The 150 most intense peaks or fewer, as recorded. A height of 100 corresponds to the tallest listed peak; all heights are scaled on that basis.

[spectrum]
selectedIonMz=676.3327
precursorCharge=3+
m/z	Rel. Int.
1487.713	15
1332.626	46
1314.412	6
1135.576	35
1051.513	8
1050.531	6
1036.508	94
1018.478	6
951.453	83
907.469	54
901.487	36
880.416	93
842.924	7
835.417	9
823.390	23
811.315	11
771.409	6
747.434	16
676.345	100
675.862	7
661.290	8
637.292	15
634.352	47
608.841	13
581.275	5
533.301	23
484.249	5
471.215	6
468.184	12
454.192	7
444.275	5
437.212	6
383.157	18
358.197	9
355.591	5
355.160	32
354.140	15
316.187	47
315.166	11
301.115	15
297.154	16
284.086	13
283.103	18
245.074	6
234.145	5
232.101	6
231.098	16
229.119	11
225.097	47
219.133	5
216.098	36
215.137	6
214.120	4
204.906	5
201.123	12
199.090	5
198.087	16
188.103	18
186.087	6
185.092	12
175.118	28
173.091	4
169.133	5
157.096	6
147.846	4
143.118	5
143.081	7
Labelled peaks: 219.133 [y2]; 316.187 [y3]; 444.275 [y4]; 608.841 [y11++]; 225.097 [b2]; 354.140 [b3]; 468.184 [b4]; 581.275 [b5]; 811.315 [b7]; 661.290 [b12++]; 201.123 [y2-H2O]; 771.409 [y14-H2O++]
Putative IDs:
* SHENIDDPARADVYKPSL 0.99
Modifications: none; Calculated monoisotopic mass: 2025.9756 Da; Precursor mass error: +0.3 ppm; Explained intensity: 15%; Precursor neutral mass: 2025.976 Da; Cleavage: one end was not made by the enzyme

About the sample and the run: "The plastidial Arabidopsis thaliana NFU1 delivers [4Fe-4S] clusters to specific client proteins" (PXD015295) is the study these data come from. Origin (species): Arabidopsis thaliana. The sample: material: seedlings; time: 14 days; extract: anti-GFP co-immunoprecipitate. Protein cleavage by trypsin. For these measurements the instrument was Q Exactive. The software merged each recognised isotope cluster into one peak at charge 1.